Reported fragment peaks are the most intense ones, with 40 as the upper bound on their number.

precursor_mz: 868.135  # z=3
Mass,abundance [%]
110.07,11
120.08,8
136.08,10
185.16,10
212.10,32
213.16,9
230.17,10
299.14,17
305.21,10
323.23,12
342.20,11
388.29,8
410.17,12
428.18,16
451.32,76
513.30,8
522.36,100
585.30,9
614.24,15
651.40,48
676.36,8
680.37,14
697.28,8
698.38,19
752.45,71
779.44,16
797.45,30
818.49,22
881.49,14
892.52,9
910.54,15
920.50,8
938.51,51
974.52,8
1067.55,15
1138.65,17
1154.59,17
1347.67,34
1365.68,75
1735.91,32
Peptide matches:
* LVGQGATAVLLDVPNSEGETEAK[+304.2071] - 99%
Mods: a TMTpro tag on K23
Molecular formula: C106[13C]7H189N27[15N]2O40
Intensity explained: 82%
Backbone bonds with an ion: 14 of 22
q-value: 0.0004
Protein match: 3-hydroxyacyl-CoA dehydrogenase type-2 (Hsd17b10, O70351)
Organism: Rattus norvegicus
Explained peaks: 522.36 -> y2; 451.32 -> y1; 1365.68 -> y10; 752.45 -> y4; 938.51 -> y6; 651.40 -> y3; 1347.67 -> y10-H2O; 212.10 -> int(PN); 797.45 -> b9; 698.38 -> b8; 299.14 -> int(PNS); 1154.59 -> y8; 1138.65 -> b12; 779.44 -> b9-H2O; 428.18 -> int(PNSE); 614.24 -> int(PNSEGE); 910.54 -> b10; 1067.55 -> y7; 680.37 -> b8-H2O; 881.49 -> y5; 342.20 -> int(LLD); 305.21 -> intact tag; 185.16 -> a2; 213.16 -> b2; 892.52 -> b10-H2O; 920.50 -> y6-H2O

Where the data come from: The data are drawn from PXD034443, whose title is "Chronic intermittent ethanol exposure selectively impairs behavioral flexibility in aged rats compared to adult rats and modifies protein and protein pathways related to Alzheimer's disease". The origin of the sample is Rattus norvegicus. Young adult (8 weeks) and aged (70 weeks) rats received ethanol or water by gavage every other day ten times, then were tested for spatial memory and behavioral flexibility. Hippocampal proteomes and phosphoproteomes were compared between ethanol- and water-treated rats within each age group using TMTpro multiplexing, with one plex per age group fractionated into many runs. Conditions of this sample: material: hippocampus; time: young adult (8 weeks old at start); tmt mix: ethanol gavage and water gavage rats; fraction: 17. Protease used: trypsin. Which instrument? Q Exactive HF.